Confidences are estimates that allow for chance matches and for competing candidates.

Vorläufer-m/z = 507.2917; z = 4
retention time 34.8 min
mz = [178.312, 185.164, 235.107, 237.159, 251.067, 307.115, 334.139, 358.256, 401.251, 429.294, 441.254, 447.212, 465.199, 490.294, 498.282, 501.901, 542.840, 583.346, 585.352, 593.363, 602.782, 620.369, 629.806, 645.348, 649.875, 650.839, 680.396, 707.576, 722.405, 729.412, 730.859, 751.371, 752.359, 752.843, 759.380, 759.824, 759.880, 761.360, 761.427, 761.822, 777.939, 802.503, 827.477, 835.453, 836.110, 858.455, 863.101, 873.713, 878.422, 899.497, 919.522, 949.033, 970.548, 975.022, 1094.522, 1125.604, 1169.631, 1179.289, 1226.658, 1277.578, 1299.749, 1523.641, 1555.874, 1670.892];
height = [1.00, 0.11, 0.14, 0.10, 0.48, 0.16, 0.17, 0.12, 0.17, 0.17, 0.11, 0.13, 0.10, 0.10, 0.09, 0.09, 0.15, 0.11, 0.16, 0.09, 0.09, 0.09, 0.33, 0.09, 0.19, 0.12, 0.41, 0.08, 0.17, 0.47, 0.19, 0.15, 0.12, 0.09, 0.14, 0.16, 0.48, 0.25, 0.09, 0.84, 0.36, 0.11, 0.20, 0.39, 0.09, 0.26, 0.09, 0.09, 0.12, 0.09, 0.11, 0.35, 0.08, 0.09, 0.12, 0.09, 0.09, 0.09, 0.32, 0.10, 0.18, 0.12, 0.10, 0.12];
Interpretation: ATSPLIEETPIGSIKDKVK
Posterior probability: 99%
PTMs: none | Chemical formula: C90H156N22O30 | Calculated monoisotopic mass: 2025.1358 Da | Precursor mass error: +0.9 ppm | Explained intensity: 34% | Species: Homo sapiens | Stretches of unproven order: A1-T2, S3-P4, P10-I11, S13-K15
Matched peaks: 729.41 -> c7, 835.45 -> c16²⁺, 777.94 -> c15²⁺, 949.03 -> c18²⁺, 1226.66 -> c12, 858.46 -> c8, 827.48 -> z15²⁺, 649.88 -> z12²⁺, 1299.75 -> z12+H, 722.41 -> y13²⁺, 401.25 -> z7²⁺, 585.35 -> z11²⁺, 542.84 -> y10²⁺, 358.26 -> z3, 919.52 -> z17²⁺, 802.50 -> z7+H, 583.35 -> b6, 899.50 -> c17²⁺, 1169.63 -> c11, 593.36 -> y11²⁺

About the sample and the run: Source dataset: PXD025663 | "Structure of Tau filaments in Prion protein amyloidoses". The biological material was derived from Homo sapiens. Sarkosyl-insoluble Tau from frontal cortex grey matter; urea denaturation, TCEP/chloroacetamide, trypsin/Lys-C digestion, Sep-Pak cleanup; 90 min nanoLC on 25 cm EasySpray C18, Orbitrap Fusion Lumos DDA with CID or EThcD/HCD decision tree. Sample details: material: frontal cortex; clinical group: Alzheimer disease; extract: sarkosyl-insoluble Tau fraction. The digest was prepared with trypsin. Recorded with EThcD fragmentation (instrument: Orbitrap Fusion Lumos).